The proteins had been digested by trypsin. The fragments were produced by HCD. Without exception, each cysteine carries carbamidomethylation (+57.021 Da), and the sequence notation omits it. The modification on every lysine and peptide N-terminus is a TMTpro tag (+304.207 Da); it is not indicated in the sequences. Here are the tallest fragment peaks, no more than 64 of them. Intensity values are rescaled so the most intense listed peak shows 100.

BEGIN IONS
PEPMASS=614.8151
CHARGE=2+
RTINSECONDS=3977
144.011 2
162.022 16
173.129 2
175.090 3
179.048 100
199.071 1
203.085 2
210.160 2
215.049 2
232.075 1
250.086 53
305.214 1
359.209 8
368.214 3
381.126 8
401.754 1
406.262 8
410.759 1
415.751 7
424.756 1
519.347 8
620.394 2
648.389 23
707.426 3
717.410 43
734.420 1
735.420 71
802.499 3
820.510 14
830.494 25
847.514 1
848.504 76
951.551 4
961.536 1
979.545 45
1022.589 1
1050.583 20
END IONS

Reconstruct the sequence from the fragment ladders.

The neutral mass calculated from the precursor m/z 614.8151 and charge 2+ is 1227.616 Da.

y series, read from the C-terminus, beginning at water plus a proton (19.018):
y1 179.048: +160.030 = C(+57.02)
y2 250.086: +71.038 = A
y3 381.126: +131.040 = M
Interval from the last y ion to the full peptide (MH+): 847.50 = a stretch of undetermined residues

Starting from a proton (1.007), the b series reads from the N-terminus:
b1 406.262: +405.255 = T with the terminal +304.21
b2 519.347: +113.085 = L/I
b3 648.389: +129.042 = E
b4 735.420: +87.031 = S
b5 848.504: +113.084 = L/I
b6 979.545: +131.041 = M
b7 1050.583: +71.038 = A
From the final b ion to the full peptide (MH+, water subtracted): 160.03 = C(+57.02)

TLESIMAC is the matched peptide, and its calculated mass is 1227.616 Da. The mass differences alone cannot distinguish L from I.

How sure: confident
Assigned peaks:
179.048 → y1
250.086 → y2
381.126 → y3
406.262 → b1
519.347 → b2
648.389 → b3
735.420 → b4
848.504 → b5
979.545 → b6
1050.583 → b7
232.075 → y2-H2O
717.410 → b4-H2O
830.494 → b5-H2O
961.536 → b6-H2O
620.394 → a3
707.426 → a4
820.510 → a5
951.551 → a6
1022.589 → a7
175.090 → int(MA-CO)
203.085 → int(MA)
305.214 → cleaved tag